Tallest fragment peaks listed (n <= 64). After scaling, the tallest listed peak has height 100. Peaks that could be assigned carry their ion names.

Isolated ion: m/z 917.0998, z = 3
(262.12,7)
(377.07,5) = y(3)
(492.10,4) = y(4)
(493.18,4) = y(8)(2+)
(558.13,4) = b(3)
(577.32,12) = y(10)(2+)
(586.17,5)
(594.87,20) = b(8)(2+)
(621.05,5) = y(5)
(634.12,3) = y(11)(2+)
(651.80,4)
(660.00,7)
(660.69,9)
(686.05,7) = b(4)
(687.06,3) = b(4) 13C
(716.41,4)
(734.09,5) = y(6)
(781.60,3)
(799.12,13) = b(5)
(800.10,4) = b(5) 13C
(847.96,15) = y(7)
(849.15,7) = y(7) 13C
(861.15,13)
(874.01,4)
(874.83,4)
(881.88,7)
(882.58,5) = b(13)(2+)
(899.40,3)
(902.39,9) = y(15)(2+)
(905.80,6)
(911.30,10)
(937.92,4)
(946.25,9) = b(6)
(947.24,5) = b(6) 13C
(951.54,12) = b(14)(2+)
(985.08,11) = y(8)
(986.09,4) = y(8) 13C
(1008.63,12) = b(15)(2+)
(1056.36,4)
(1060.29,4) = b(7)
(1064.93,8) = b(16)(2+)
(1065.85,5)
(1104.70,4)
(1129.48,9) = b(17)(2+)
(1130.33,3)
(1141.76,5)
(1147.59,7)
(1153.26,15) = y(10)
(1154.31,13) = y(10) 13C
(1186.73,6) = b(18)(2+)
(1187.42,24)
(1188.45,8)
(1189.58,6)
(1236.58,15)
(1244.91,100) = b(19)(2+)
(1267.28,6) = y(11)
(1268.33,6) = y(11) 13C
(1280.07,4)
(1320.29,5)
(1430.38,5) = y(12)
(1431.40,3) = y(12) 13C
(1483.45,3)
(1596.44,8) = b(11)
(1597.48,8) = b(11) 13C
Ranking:
  [TMT6plex]-QAEQLFNQMYNPAHNIEDDSR, very strong
Modifications: a TMT 6/10/11-plex tag on the N-terminus | Elemental formula: C114[13C]4H178N33[15N]O40S | Monoisotopic mass: 2748.2765 Da | Mass error: +0.4 ppm | Intensity explained: 67% | Bonds covered: 16 of 20 | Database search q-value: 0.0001 | Source protein: ELKS/RAB6-interacting/CAST family member 2 (Erc2, Q3UHT7) | Observed mass: 2748.278 Da | Stretches of unproven order: Q1-E3, P12-A13, S20-R21

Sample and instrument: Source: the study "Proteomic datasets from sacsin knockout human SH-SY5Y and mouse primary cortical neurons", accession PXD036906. Organism of origin: Mus musculus. Cleaved with trypsin. Acquired with CID fragmentation. Fragment tolerance: 0.5 m/z.